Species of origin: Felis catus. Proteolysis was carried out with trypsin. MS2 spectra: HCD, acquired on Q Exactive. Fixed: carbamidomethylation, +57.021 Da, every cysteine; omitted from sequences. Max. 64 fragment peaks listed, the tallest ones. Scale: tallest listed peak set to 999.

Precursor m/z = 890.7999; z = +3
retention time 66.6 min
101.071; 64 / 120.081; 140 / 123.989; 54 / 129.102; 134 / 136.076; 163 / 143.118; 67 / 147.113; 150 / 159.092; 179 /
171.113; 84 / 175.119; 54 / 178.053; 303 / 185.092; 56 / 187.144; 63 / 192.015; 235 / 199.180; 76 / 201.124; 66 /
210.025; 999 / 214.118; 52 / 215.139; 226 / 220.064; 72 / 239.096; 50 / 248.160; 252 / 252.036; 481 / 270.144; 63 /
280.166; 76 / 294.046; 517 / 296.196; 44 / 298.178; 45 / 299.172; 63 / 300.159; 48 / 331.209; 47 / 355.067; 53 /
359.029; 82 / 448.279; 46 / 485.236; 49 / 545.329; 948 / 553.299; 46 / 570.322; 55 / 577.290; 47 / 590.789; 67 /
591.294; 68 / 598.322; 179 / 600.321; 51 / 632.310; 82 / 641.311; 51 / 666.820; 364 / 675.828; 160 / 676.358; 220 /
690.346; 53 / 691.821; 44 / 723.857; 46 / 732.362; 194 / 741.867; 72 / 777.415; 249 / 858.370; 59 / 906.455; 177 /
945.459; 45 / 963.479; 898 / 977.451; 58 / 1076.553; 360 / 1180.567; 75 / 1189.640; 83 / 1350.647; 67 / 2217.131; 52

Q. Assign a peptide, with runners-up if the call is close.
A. GLQVVEHACSVTSLLLGETMPSITK, probability 0.99

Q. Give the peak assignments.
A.
immonium Q	101.071
y1-H2O	129.102
a2	143.118
y1	147.113
b2	171.113
internal-PS	185.092
internal-IT-CO	187.144
internal-VT	201.124
internal-IT	215.139
y2	248.160
b3	299.172
y4	448.279
y5	545.329
b11++	590.789
b11++ iso1	591.294
b12-H2O++	632.310
b12++	641.311
b13-H2O++	675.828
y6	676.358
b14-H2O++	732.362
y7	777.415
y8	906.455
y9-H2O	945.459
y9	963.479
b9-NH3	977.451
y10	1076.553
b11	1180.567
y11	1189.640
b13-H2O	1350.647